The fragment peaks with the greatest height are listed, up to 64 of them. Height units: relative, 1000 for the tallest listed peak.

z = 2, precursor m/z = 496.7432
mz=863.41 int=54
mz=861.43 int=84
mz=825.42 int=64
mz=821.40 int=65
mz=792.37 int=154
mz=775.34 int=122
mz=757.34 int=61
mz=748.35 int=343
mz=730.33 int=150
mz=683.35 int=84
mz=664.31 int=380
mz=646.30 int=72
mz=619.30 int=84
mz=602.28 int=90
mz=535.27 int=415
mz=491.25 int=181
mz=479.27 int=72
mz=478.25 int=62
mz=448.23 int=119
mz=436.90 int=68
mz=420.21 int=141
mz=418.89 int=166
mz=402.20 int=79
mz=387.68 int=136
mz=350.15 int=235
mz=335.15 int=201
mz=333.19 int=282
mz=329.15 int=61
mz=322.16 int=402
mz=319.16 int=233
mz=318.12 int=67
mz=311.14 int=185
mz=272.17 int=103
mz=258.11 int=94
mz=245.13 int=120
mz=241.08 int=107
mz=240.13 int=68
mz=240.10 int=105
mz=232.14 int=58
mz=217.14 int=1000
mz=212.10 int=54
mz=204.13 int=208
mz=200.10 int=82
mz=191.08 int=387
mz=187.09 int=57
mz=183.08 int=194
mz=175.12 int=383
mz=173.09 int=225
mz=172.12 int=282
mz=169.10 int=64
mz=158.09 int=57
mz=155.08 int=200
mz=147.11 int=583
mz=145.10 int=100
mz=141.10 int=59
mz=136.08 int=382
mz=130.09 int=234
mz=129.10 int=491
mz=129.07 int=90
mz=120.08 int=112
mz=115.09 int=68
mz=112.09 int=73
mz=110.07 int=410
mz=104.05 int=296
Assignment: MIEQATN(deam)GK 0.90
Modified residues: deamidation on N7; Molecular formula: C40H69N11O16S; Mass error: +7.4 ppm; Share of listed intensity explained: 39%; Bond coverage: 8 of 8; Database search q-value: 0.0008; From protein: Serpin-14 (100272178, C0J8G3); Residues: 159-167; Neutral mass: 991.472 Da
Peak labels: a2 (217.14); y1 (147.11); y1-H2O (129.10); y7 (748.35); imm M (104.05); y1-NH3 (130.09); y3 (319.16); y2 (204.13); internal EQA-H2O (311.14); y5 (491.25); y7-H2O (730.33); y4 (420.21); b2 (245.13); y6-NH3 (602.28); y6 (619.30); y8 (861.43); y4-H2O (402.20); internal EQA (329.15)

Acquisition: Origin (species): Bombyx mori. Sample conditions: material: whole animal; time: pupa, day 3 post-pupation; stage: pupa. The digesting enzyme was trypsin. Measured on Orbitrap Exploris 480 (HCD).